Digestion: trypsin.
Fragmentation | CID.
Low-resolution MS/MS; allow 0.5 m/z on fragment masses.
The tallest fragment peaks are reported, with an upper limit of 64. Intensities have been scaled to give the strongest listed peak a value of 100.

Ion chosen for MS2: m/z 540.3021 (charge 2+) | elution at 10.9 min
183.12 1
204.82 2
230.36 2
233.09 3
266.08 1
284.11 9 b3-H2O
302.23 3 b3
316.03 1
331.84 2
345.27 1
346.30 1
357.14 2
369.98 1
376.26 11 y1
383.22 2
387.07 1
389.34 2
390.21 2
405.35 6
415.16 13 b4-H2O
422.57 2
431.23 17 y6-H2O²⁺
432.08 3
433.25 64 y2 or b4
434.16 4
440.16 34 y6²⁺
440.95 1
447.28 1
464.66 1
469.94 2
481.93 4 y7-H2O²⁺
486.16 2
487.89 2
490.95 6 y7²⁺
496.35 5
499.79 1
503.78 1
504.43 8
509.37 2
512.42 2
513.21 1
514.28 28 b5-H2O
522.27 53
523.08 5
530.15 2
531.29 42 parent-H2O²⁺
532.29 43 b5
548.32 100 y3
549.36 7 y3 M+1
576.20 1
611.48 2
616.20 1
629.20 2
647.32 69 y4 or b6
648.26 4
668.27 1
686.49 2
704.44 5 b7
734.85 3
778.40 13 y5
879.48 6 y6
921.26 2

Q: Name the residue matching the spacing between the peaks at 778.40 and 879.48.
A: The residue mass of threonine (T) is 101.05, which matches the gap of 101.08.

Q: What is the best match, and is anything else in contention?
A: VTTMVDGK[TMT6plex] - 99%

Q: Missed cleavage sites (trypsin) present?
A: No.

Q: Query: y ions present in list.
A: y1, y3, y5, y6 and y7.